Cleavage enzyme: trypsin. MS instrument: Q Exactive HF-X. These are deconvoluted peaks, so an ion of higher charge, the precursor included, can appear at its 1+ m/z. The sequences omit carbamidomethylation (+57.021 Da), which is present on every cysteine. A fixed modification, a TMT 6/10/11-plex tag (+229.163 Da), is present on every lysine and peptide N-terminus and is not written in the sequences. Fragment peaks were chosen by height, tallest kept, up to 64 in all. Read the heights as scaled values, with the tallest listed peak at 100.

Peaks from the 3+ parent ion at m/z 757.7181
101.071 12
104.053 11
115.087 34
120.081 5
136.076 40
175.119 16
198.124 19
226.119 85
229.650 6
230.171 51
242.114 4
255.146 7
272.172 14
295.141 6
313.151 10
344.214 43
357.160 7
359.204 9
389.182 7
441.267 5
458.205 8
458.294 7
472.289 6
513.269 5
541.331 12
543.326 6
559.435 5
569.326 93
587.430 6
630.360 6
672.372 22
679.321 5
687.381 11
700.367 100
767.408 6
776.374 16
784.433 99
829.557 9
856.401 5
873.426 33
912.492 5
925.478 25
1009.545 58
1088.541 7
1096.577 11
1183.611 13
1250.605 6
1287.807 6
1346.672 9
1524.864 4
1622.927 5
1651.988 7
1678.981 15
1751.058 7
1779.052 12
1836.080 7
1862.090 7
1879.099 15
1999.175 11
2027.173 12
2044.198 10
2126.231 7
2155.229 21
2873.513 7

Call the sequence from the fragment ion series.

Precursor: m/z 757.7181; charge: 3+; neutral mass: 2270.132 Da.

y ladder, starting at 19.018 for water plus a proton, read from the C-terminus:
y1 175.119: +156.101 = R
y2 272.172: +97.053 = P
y3 359.204: +87.032 = S
y4 472.289: +113.085 = L/I
y5 543.326: +71.037 = A
y6 630.360: +87.034 = S
y7 687.381: +57.021 = G
y8 784.433: +97.052 = P
y9 912.492: +128.059 = Q
y10 1009.545: +97.053 = P
y11 1096.577: +87.032 = S
y12 1183.611: +87.034 = S
y13 1346.672: +163.061 = Y
Interval from the last y ion to the full peptide (MH+): 924.47 = an unresolved gap

b ions, from the N-terminus, starting at a proton (1.007):
b1 344.214: +343.207 = N with the terminal +229.16
b2 441.267: +97.053 = P
b3 569.326: +128.059 = Q
b4 700.367: +131.041 = M
b6 925.478: +225.111 = possibly P + Q
b7 1088.541: +163.063 = Y

Putting the steps together: NPQM[225.111]YSSPQPGSALSPR. This is not a full sequence. L = Leu or Ile.

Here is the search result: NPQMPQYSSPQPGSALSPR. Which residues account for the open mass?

- PQ: calculated 225.111, observed 225.111
Its calculated mass is 2270.132 Da, and the precursor gives 2270.132.

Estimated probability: 0.99
Interpreted peaks: {"imm. Q": 101.071, "imm. M": 104.053, "imm. Y": 136.076, "y1": 175.119, "internal PQ-CO": 198.124, "internal PQ": 226.119, "cleaved tag": 230.171, "internal PGS": 242.114, "y2-NH3": 255.146, "y2": 272.172, "internal SPQ-H2O": 295.141, "internal SPQ": 313.151, "b1": 344.214, "internal PQM": 357.160, "y3": 359.204, "internal PQY": 389.182, "b2": 441.267, "y4": 472.289, "internal PGSALS": 513.269, "a3": 541.331, "y5": 543.326, "b3": 569.326, "y6": 630.360, "a4": 672.372, "y7": 687.381, "b4": 700.367, "y8-NH3": 767.408, "y8": 784.433, "y9": 912.492, "b6": 925.478, "y10": 1009.545, "b7": 1088.541, "y11": 1096.577, "y12": 1183.611, "y13": 1346.672}